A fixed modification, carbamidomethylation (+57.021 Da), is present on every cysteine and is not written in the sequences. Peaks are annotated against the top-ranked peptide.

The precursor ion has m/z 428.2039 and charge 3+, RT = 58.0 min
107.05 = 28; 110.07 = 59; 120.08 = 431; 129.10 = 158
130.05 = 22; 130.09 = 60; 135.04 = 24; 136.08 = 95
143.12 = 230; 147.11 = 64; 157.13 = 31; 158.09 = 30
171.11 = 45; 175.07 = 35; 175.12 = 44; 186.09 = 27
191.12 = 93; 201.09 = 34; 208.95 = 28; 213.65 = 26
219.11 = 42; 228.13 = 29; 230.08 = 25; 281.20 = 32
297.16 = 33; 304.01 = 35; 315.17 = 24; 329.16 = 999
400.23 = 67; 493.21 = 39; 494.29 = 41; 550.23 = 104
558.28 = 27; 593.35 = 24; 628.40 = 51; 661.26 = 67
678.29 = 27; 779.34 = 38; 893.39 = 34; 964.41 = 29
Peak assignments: 110.07: imm. H; 136.08: imm. Y; 158.09: y(1)-NH3; 175.07: a(2); 175.12: y(1); 494.29: y(4)-CH4SO; 558.28: y(4); 593.35: y(5)-CH4SO
Top candidate: DSYM(+15.99)LVHVM(+15.99)R (weak)

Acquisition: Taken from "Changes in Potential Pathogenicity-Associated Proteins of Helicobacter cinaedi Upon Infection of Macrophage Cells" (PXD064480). Origin (species): Helicobacter cinaedi CCUG 18818 = ATCC BAA-847. Proteins were digested with trypsin. The peptides were measured on Q Exactive HF.